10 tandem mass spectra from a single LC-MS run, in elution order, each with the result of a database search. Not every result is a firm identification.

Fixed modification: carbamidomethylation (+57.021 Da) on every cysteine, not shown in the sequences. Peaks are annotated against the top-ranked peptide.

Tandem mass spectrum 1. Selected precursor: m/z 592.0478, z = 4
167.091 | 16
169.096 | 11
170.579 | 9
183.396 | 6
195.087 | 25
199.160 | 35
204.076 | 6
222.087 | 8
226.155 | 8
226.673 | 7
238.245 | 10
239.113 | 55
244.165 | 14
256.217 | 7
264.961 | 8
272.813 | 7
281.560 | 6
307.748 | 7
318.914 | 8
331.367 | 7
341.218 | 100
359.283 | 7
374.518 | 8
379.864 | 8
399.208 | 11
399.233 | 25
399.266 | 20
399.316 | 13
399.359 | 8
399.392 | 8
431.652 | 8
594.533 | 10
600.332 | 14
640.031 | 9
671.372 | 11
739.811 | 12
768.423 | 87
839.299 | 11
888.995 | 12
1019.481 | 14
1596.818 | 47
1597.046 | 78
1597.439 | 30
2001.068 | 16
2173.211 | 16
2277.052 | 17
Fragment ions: 244.165 is y2 +PK; 341.218 is y3 +P; 600.332 is y6 +AST; 671.372 is y7 +A; 768.423 is y8 +P; 239.113 is b2 +TH; 226.155 is y2-H2O
Peptide matches:
1. THGATSTSTHGATSTAKPAASTPPK (high)
Calculated monoisotopic mass: 2364.1670 Da; Share of listed intensity explained: 33%; Order taken from the database: T1-H2, G3-K17, A20-T22, P24-K25

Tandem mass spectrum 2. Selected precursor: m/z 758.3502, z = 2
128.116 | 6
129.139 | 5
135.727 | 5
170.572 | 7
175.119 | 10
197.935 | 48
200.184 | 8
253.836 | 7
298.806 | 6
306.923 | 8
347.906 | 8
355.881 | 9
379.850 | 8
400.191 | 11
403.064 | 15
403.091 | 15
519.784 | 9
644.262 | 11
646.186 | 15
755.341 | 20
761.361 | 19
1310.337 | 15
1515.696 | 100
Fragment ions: 175.119 is y1 +R; 761.361 is y6; 755.341 is b7; 1515.696 is p
Peptide matches:
1. RSNANPDECPVTR (low)

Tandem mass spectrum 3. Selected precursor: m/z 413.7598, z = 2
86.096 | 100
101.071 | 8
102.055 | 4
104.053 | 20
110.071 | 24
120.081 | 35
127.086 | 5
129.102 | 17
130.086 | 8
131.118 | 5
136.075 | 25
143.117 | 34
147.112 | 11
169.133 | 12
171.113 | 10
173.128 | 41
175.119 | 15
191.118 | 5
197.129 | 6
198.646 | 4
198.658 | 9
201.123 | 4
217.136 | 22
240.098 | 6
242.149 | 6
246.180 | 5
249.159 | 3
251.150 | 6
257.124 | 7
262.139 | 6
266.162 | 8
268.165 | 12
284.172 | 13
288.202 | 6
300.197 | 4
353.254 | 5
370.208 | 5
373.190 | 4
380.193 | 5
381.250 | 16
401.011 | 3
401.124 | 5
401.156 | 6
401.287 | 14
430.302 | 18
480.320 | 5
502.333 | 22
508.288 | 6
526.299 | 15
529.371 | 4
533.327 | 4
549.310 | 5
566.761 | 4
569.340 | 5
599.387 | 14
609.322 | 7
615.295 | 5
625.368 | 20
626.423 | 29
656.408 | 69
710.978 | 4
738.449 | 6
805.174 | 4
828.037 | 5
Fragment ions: 175.119 is y1 +R; 288.202 is y2 +L; 401.287 is y3 +I; 502.333 is y4 +T; 599.387 is y5 +P; 300.197 is y5++; 656.408 is y6 +G; 171.113 is b2 +GL; 143.117 is a2; 268.165 is internal LGP; 86.096 is imm. L/I
Peptide matches:
1. GLGPTILR (very high)
Calculated monoisotopic mass: 825.5072 Da; Share of listed intensity explained: 37%; Order taken from the database: G1-L2
Likely interfering peptide: MLQQIVELHK, charge 3, m/z 413.57; its peaks: 147.112 is y1; 284.172 is y2; 373.190 is b3; 526.299 is y4; 625.368 is y5; 738.449 is y6

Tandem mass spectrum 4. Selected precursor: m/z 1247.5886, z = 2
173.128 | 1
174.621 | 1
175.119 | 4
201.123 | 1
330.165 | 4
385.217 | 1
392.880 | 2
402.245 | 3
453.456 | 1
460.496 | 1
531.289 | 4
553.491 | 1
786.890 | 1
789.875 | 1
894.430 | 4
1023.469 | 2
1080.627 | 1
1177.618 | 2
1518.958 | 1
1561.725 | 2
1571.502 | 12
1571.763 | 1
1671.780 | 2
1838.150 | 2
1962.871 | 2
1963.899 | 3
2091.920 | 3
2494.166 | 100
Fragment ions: 175.119 is y1 +R; 402.245 is y3 +NI; 531.289 is y4 +E; 894.430 is y7 +AYE; 1023.469 is y8 +E; 789.875 is y13++; 201.123 is b2 +SL; 330.165 is b3 +E; 1671.780 is b15; 1963.899 is b17 +YE; 385.217 is y3-NH3; 1561.725 is y13-NH3; 173.128 is a2; 2494.166 is p
Peptide matches:
1. SLEISEQEAAQREEAYEENIR (high)
Calculated monoisotopic mass: 2493.1619 Da; Share of listed intensity explained: 80%; Order taken from the database: S1-L2, I4-E8, A9-E13, Y16-E17, N19-I20

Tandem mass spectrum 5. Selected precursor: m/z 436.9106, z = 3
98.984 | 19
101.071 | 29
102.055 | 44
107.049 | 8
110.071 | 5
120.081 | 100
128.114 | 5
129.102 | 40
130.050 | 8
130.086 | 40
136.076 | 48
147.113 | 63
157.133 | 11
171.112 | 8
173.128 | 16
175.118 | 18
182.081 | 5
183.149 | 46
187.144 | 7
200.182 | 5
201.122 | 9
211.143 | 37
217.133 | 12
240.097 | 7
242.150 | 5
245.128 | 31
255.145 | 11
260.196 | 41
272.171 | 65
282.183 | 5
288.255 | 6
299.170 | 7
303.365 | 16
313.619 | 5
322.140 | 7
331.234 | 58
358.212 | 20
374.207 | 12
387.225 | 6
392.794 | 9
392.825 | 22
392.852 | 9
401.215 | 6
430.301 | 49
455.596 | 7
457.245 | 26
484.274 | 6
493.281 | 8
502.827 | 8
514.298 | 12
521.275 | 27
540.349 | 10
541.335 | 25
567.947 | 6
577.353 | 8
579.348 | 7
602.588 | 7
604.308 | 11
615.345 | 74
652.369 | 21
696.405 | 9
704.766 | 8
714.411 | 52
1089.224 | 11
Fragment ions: 147.113 is y1 +K; 260.196 is y2 +L; 331.234 is y3 +A; 430.301 is y4 +V; 245.128 is b2 +FP; 358.212 is b3 +I; 521.275 is b4 +Y; 129.102 is y1-H2O; 130.086 is y1-NH3; 541.335 is y5-NH3; 604.308 is b5-H2O; 217.133 is a2; 493.281 is a4; 299.170 is internal QVA; 374.207 is internal PIY; 101.071 is imm. Q; 102.055 is imm. E; 120.081 is imm. F; 136.076 is imm. Y
Peptide matches:
1. FPIYTEQVALK (very high)
Calculated monoisotopic mass: 1307.7125 Da; Share of listed intensity explained: 50%; Order taken from the database: F1-P2, T5-Q7
Likely interfering peptide: VTVSPIVTLEPR, charge 3, m/z 437.59; its peaks: 175.118 is y1; 201.122 is b2; 272.171 is y2; 387.225 is b4; 401.215 is y3; 484.274 is b5; 514.298 is y4; 615.345 is y5; 714.411 is y6

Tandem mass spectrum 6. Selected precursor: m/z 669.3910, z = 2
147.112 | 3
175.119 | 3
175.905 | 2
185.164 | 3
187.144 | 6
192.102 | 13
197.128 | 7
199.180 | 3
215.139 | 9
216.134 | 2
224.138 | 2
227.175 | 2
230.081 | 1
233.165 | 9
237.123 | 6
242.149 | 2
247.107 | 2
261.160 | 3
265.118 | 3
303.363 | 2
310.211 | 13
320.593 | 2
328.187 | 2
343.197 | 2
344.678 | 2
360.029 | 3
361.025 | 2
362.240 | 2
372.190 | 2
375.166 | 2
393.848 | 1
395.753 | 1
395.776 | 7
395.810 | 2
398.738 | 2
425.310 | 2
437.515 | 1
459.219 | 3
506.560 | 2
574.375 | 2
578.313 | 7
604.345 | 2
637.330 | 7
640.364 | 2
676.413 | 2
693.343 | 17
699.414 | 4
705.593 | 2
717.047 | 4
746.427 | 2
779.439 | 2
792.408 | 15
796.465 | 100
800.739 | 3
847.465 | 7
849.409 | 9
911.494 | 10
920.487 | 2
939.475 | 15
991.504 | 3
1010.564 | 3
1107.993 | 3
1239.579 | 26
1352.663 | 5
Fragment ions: 175.119 is y1 +R; 699.414 is y6; 796.465 is y7 +P; 398.738 is y7++; 911.494 is y8 +D; 1010.564 is y9 +V; 215.139 is b2 +LT; 779.439 is y7-NH3; 197.128 is b2-H2O; 310.211 is b3-H2O; 187.144 is a2; 242.149 is internal QL; 328.187 is internal LVD
Peptide matches:
1. LTLVDPPQLVSR (very high)
Calculated monoisotopic mass: 1336.7715 Da; Share of listed intensity explained: 42%; Order taken from the database: L1-T2, P7-S11
Likely interfering peptide: YTQLFIGNEFVDSESKK, charge 3, m/z 669.00; its peaks: 147.112 is y1; 265.118 is b2; 362.240 is y3; 578.313 is y5; 693.343 is y6; 792.408 is y7; 939.475 is y8; 1239.579 is y11; 1352.663 is y12

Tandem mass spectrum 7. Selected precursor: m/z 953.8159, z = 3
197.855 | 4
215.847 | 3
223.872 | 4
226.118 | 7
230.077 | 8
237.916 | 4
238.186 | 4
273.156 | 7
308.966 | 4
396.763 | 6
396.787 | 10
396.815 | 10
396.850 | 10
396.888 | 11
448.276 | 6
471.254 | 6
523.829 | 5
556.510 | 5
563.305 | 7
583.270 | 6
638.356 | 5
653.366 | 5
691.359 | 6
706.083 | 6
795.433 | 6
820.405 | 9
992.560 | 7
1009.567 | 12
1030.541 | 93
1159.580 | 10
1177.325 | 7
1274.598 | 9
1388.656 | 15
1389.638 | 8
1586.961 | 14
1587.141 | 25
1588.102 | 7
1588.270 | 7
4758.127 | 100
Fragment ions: 448.276 is y4; 563.305 is y5 +D; 691.359 is y6 +Q; 820.405 is y7 +E; 1030.541 is y9 +PI; 1159.580 is y10 +E; 1274.598 is y11 +D; 1388.656 is y12 +N; 795.433 is b8; 1009.567 is b10 +LT; 226.118 is b3-H2O; 273.156 is internal SGK; 583.270 is internal PIEQD
Peptide matches:
1. VSGKPTPQLTWYLNDEPIEQDSITK (high)
Calculated monoisotopic mass: 2858.4338 Da; Share of listed intensity explained: 41%; Order taken from the database: V1-Q8, L9-T10, W11-L13, P17-I18, S22-K25

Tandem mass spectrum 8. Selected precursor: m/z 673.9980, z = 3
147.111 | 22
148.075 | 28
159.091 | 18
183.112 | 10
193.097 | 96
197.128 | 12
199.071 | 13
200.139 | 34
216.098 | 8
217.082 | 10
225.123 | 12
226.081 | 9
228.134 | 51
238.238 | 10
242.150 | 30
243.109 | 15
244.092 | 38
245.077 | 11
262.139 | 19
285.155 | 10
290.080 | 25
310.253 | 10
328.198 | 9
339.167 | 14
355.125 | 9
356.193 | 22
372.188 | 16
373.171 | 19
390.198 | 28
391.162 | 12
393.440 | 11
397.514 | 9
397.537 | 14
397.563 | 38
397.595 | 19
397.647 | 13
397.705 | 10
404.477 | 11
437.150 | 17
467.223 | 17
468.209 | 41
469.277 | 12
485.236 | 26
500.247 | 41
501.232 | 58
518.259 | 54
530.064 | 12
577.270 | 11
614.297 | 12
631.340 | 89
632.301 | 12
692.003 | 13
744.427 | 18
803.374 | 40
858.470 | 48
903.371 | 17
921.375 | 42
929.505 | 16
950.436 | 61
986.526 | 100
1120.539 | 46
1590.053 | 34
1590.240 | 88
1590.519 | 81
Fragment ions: 147.111 is y1 +K; 262.139 is y2 +D; 390.198 is y3 +Q; 518.259 is y4 +Q; 631.340 is y5 +I; 744.427 is y6 +L; 858.470 is y7 +N; 929.505 is y8 +A; 986.526 is y9 +G; 242.150 is b2 +QL; 356.193 is b3 +N; 485.236 is b4 +E; 632.301 is b5 +F; 921.375 is b7 +CE; 372.188 is y3-H2O; 373.171 is y3-NH3; 500.247 is y4-H2O; 501.232 is y4-NH3; 225.123 is b2-NH3; 339.167 is b3-NH3; 467.223 is b4-H2O; 468.209 is b4-NH3; 614.297 is b5-H2O; 903.371 is b7-H2O; 328.198 is a3; 216.098 is internal NE-CO; 226.081 is internal NE-H2O; 243.109 is internal GAN; 244.092 is internal NE; 290.080 is internal CE; 391.162 is internal NEF; 437.150 is internal EFC; 469.277 is internal NLIQ
Peptide matches:
1. QLNEFCEIGANLIQQDK (very high)
Calculated monoisotopic mass: 2018.9731 Da; Share of listed intensity explained: 52%; Order taken from the database: Q1-L2, C6-E7
Likely interfering peptide: NLGIFPEWESR, charge 2, m/z 674.34; its peaks: 228.134 is b2; 285.155 is b3; 577.270 is y4; 803.374 is y6; 950.436 is y7; 1120.539 is y9

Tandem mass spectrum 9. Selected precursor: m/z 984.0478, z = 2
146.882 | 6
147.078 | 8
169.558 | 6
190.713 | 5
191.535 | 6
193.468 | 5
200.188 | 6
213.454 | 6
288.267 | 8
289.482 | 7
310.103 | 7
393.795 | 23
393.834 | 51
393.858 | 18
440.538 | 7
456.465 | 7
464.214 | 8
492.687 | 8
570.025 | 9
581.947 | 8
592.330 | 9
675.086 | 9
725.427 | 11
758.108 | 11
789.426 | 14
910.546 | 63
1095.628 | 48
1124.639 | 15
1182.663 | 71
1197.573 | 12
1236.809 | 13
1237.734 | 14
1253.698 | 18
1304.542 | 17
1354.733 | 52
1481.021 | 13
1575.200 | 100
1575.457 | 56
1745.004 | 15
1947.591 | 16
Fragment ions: 910.546 is y9; 1095.628 is y11 +GQ; 1182.663 is y12 +S; 1253.698 is y13 +A; 1354.733 is y14 +T
Peptide matches:
1. ASVELLTASGQPLLGNALGR (high)
Calculated monoisotopic mass: 1966.0847 Da; Share of listed intensity explained: 32%; Order taken from the database: A1-L6, G10-Q11, P12-R20

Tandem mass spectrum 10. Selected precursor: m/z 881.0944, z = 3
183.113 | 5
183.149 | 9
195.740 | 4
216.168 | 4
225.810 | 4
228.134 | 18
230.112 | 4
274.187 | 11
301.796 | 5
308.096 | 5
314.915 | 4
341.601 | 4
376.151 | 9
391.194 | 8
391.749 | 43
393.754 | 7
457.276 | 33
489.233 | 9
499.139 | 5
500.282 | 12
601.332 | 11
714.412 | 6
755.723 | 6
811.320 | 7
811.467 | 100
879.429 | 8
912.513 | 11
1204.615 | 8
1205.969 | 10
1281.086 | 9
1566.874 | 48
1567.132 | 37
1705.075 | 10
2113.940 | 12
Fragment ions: 274.187 is y2 +VR; 500.282 is y4 +PE; 601.332 is y5 +T; 714.412 is y6 +I; 811.467 is y7 +P; 912.513 is y8 +T; 1204.615 is y10 +YE; 183.113 is a2; 376.151 is internal PYD; 489.233 is internal IPYD
Peptide matches:
1. [Gln->pyro-Glu]-QVYIPYDLM[Oxidation]VTDYETPITPEVR (high)
Calculated monoisotopic mass: 2640.2669 Da; Share of listed intensity explained: 37%; Order taken from the database: Q1-D12, Y13-E14, P19-E20, V21-R22

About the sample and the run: The sample was sourced from Schistosoma mansoni. Dissected worm fragments were sonicated, denatured with RapiGest, reduced, alkylated and trypsin-digested; 700 ng of peptides per run were separated over a 90 min gradient on a Q Exactive HF in positive mode with Top16 DDA. The proteins were cleaved with trypsin. MS instrument: Q Exactive HF.